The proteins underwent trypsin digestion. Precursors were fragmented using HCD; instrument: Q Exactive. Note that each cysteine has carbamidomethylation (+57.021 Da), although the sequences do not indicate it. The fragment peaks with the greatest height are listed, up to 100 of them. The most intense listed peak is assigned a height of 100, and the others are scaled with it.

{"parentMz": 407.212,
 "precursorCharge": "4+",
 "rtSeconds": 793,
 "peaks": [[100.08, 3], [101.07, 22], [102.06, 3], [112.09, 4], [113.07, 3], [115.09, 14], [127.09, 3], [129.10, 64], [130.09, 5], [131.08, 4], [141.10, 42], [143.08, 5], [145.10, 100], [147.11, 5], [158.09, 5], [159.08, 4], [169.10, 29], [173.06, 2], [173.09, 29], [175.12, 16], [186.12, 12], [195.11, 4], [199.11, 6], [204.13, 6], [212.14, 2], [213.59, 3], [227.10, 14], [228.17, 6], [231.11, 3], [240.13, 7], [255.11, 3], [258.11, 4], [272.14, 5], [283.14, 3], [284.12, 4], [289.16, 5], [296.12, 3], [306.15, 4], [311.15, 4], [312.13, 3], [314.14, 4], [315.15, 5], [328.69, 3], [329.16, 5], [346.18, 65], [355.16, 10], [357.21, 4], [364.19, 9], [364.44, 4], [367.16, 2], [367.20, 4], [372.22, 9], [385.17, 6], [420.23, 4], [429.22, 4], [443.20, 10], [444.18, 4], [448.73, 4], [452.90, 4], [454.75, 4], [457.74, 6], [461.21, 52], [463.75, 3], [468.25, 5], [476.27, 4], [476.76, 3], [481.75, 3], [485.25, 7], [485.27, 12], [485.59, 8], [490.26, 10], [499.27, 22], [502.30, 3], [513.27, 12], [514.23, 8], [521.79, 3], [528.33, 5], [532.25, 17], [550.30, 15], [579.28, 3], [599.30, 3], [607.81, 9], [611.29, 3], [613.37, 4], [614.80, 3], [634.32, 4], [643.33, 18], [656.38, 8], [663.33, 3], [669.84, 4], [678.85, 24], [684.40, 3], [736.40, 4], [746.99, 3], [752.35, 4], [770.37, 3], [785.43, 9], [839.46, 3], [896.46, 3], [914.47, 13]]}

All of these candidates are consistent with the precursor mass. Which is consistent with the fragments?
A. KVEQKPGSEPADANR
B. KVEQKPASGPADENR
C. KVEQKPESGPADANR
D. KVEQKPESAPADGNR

Selected: D, KVEQKPESAPADGNR. Matched b and y fragment ions: 6 for A, 6 for B, 9 for C and 15 for D.

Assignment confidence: 99%
Peak assignments:
y3 346.18
y4 461.21
imm(Q) 101.07
b9(2+) 499.27
y5 532.25
y1 175.12
b4 485.27
y4-H2O 443.20
int APAD 355.16
b9-H2O(2+) 490.26
y5-H2O 514.23
int APA 240.13
b2 228.17
int PESA 385.17
y1-NH3 158.09
y2-NH3 272.14
y2 289.16
y3-NH3 329.16
y6(2+) 315.15
b4-NH3 468.25
int PES 314.14
b5 613.37
b3 357.21
b7(2+) 420.23
y4-NH3 444.18
b8-H2O(2+) 454.75
y6-H2O(2+) 306.15
int PAD 284.12
imm(R-NH3) 112.09
imm(E) 102.06
b7 839.46
y4(2+) 231.11
int PES-H2O 296.12
y6-H2O 611.29
b8(2+) 463.75